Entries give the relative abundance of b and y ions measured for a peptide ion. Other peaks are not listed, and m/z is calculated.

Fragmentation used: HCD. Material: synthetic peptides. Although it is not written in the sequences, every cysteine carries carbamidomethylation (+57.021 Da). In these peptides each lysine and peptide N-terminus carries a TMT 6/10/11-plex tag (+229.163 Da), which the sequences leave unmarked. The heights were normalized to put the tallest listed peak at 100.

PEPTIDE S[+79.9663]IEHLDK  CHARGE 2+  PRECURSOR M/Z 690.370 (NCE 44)
371.23 : 8 (y4++)
376.28 : 100 (y1)
397.17 : 11 (b1)
491.30 : 42 (y2)
604.39 : 38 (y3)
741.45 : 23 (y4)
870.49 : 6 (y5)
983.57 : 2 (y6)

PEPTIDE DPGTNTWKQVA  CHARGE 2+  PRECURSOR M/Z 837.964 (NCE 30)
345.20 : 100 (b1)
442.25 : 2 (b2)
499.27 : 3 (b3)
600.32 : 3 (b4)
665.87 : 19 (y10++)
674.44 : 10 (y4)
679.88 : 26 (b8++)
714.36 : 5 (b5)
743.91 : 40 (b9++)
793.44 : 39 (b10++)
815.41 : 5 (b6)
860.52 : 6 (y5)
961.57 : 4 (y6)
1001.49 : 3 (b7)
1075.61 : 3 (y7)
1176.66 : 2 (y8)
1233.68 : 2 (y9)
1330.73 : 34 (y10)

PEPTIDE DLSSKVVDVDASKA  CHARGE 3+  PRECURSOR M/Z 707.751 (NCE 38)
345.20 : 81 (b1)
447.31 : 18 (y2)
458.28 : 21 (b2)
495.31 : 46 (b5++)
534.34 : 31 (y3)
544.84 : 36 (b6++)
545.31 : 25 (b3)
594.37 : 23 (b7++)
605.38 : 69 (y4)
632.35 : 12 (b4)
651.89 : 100 (b8++)
701.42 : 9 (b9++)
720.41 : 28 (y5)
758.93 : 49 (b10++)
788.97 : 4 (y11++)
794.45 : 7 (b11++)
819.48 : 45 (y6)
832.49 : 12 (y12++)
837.97 : 6 (b12++)
889.03 : 8 (y13++)
934.50 : 28 (y7)
989.60 : 7 (b5)
1033.57 : 20 (y8)
1088.67 : 4 (b6)
1132.64 : 7 (y9)
1302.77 : 6 (b8)

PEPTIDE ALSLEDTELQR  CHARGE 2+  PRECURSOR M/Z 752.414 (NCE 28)
175.12 : 28 (y1)
301.21 : 32 (b1)
414.29 : 23 (b2)
416.26 : 31 (y3)
501.32 : 11 (b3)
614.41 : 11 (b4)
646.35 : 100 (y5)
761.38 : 25 (y6)
858.48 : 80 (b6)
890.42 : 11 (y7)
1003.51 : 14 (y8)
1088.57 : 27 (b8)
1090.54 : 22 (y9)
1201.65 : 12 (b9)
1203.62 : 20 (y10)
1329.71 : 8 (b10)

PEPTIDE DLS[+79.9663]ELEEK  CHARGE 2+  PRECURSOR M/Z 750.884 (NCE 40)
345.20 : 72 (b1)
376.28 : 100 (y1)
458.28 : 23 (b2)
505.32 : 31 (y2)
634.36 : 16 (y3)
747.45 : 19 (y4)
876.49 : 9 (y5)

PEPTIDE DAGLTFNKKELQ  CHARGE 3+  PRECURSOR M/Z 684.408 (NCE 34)
147.08 : 7 (y1)
345.20 : 100 (b1)
416.23 : 4 (b2)
473.26 : 3 (b3)
552.36 : 2 (y5++)
586.34 : 5 (b4)
609.38 : 4 (y6++)
653.38 : 2 (b8++)
682.92 : 5 (y7++)
687.39 : 3 (b5)
733.44 : 5 (y8++)
746.46 : 4 (y4)
789.98 : 2 (y9++)
818.50 : 7 (y10++)
854.01 : 38 (y11++)
896.53 : 1 (b10++)
1217.76 : 1 (y6)

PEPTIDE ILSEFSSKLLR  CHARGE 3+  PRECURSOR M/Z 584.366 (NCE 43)
175.12 : 100 (y1)
288.20 : 11 (y2)
343.25 : 46 (b1)
401.29 : 9 (y3)
456.34 : 28 (b2)
540.34 : 17 (y7++)
543.37 : 22 (b3)
648.38 : 22 (y9++)
672.41 : 67 (b4)
675.91 : 59 (b8++)
704.92 : 49 (y10++)
732.45 : 22 (b9++)
788.99 : 16 (b10++)
819.48 : 10 (b5)
932.61 : 16 (y6)
993.55 : 8 (b7)
1079.68 : 11 (y7)
1208.72 : 13 (y8)
1295.75 : 31 (y9)
1408.84 : 17 (y10)

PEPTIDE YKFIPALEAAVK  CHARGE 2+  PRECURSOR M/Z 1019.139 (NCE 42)
376.28 : 77 (y1)
393.23 : 25 (b1)
475.34 : 31 (y2)
546.38 : 26 (y3)
589.87 : 16 (b6++)
617.42 : 26 (y4)
646.41 : 13 (b7++)
710.93 : 13 (b8++)
746.46 : 15 (y5)
750.49 : 100 (b2)
859.55 : 7 (y6)
897.56 : 94 (b3)
1027.63 : 39 (y8)
1178.73 : 8 (b6)
1287.79 : 4 (y10)
1420.86 : 7 (b8)
1491.90 : 6 (b9)